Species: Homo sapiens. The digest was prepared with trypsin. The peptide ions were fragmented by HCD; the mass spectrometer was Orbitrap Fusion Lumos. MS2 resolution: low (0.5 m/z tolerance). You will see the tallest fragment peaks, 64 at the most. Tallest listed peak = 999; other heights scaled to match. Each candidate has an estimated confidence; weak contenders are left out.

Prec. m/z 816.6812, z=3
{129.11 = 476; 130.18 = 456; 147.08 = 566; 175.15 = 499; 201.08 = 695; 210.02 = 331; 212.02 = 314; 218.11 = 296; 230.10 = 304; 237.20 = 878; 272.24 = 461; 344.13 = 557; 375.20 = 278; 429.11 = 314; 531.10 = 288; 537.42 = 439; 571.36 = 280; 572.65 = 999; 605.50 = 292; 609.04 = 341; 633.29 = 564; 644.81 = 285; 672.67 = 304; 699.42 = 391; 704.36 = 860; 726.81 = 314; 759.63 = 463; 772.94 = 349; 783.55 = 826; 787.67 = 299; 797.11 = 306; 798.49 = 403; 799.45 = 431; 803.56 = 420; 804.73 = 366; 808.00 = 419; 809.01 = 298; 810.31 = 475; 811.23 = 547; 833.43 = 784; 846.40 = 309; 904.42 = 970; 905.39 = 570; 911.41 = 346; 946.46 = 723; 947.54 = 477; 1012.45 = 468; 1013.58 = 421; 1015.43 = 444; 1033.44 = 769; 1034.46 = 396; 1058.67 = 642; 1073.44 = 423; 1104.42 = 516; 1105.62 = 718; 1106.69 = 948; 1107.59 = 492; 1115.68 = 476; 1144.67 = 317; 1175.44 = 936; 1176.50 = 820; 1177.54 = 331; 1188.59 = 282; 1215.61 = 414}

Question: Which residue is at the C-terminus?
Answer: It is arginine (R).

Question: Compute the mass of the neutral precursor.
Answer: It comes to 2447.022 Da, via (m/z − 1.00728) × 3.

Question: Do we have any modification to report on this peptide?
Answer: None to report.

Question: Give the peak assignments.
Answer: y1 175.15 | y3 375.20 | b9^2 537.42 | b5 571.36 | y5 633.29 | b12^2 672.67 | y6 704.36 | b14^2 772.94 | y7 833.43 | y8 904.42 | y8 isotope 905.39 | y9 1033.44 | y9 isotope 1034.46 | b9 1073.44 | y10 1104.42 | b11 1215.61

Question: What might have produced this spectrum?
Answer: ERVGEEDEEAAEAEAEAEEAER
Estimated confidence: high, 99%

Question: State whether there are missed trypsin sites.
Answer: The peptide has 1, after R2.